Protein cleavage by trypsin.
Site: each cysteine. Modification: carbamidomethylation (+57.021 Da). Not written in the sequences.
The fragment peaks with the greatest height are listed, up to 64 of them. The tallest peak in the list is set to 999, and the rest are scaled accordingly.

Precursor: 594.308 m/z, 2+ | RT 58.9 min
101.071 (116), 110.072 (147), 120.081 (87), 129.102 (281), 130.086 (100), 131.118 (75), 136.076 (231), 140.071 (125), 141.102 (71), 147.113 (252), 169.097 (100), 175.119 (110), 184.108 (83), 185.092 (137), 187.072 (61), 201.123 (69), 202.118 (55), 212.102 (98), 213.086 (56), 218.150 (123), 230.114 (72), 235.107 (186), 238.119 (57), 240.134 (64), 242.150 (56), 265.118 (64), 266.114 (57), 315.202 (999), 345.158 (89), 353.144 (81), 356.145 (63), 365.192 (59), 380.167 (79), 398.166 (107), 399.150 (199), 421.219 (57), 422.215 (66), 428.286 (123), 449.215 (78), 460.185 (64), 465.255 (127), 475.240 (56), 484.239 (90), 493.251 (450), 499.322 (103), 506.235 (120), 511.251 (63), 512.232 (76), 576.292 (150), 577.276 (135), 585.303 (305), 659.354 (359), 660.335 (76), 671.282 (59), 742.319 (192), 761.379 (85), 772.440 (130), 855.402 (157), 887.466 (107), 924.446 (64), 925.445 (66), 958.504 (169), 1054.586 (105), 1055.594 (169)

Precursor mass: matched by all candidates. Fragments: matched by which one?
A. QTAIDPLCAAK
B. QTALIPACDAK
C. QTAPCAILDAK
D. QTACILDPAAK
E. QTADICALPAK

Option E. Match counts for b and y ions: 7 for A, 5 for B, 5 for C, 5 for D and 10 for E.

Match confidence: 0.99
Fragment annotation: {"y3": 315.202, "y6": 659.354, "precursor-H2O(2+)": 585.303, "y1-H2O": 129.102, "y1": 147.113, "b4-NH3": 399.150, "b7-H2O": 742.319, "y9": 958.504, "b8-H2O": 855.402, "y7": 772.440, "y2": 218.150, "y4": 428.286, "a1": 101.071, "b4-H2O": 398.166, "y8": 887.466, "y5": 499.322, "y1-NH3": 130.086, "PA internal": 169.097, "b2-H2O": 212.102, "ICA internal": 345.158, "b5-NH3": 512.232, "b2": 230.114, "PA-CO internal": 141.102, "y2-NH3": 201.123, "ADIC internal": 460.185, "b5-H2O": 511.251, "AD internal": 187.072, "b6-H2O": 671.282, "b2-NH3": 213.086, "a2": 202.118}